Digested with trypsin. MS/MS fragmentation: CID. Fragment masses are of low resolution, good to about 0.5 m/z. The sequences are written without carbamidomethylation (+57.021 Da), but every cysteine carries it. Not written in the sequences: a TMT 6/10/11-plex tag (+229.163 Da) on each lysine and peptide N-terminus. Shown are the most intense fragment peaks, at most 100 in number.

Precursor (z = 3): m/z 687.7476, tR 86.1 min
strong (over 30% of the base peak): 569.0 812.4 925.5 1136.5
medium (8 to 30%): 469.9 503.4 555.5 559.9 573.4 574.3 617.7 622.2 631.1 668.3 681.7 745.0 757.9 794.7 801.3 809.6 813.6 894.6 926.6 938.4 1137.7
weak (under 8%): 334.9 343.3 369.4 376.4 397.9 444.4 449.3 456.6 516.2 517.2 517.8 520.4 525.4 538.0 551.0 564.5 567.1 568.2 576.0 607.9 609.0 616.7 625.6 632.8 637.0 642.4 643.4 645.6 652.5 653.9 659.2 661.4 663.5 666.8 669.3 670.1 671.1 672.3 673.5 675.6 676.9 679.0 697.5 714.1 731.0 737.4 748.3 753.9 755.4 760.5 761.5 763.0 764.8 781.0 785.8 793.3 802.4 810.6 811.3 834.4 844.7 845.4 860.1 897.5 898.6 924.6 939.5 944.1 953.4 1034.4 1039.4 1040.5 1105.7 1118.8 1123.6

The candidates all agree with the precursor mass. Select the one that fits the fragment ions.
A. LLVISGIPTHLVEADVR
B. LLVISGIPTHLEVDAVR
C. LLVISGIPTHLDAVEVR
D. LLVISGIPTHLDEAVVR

Answer D: LLVISGIPTHLDEAVVR.

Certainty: secure, 99%
Peak identities:
m/z 469.9: y8^2
m/z 559.9: y10-H2O^2
m/z 569.0: y10^2
m/z 573.4: y5
m/z 631.1: b10^2
m/z 653.9: y12^2
m/z 668.3: b4
m/z 669.3: b4 13C
m/z 681.7: prec-H2O^3
m/z 697.5: y13^2
m/z 737.4: b5-H2O
m/z 745.0: b12^2 or y14-H2O^2
m/z 755.4: b5
m/z 801.3: y7
m/z 802.4: y7 13C
m/z 809.6: b13^2
m/z 812.4: b6
m/z 813.6: b6 13C
m/z 860.1: y16^2
m/z 894.6: b15^2
m/z 925.5: b7
m/z 926.6: b7 13C
m/z 938.4: y8
m/z 939.5: y8 13C
m/z 1039.4: y9
m/z 1040.5: y9 13C
m/z 1123.6: b9
m/z 1136.5: y10
m/z 1137.7: y10 13C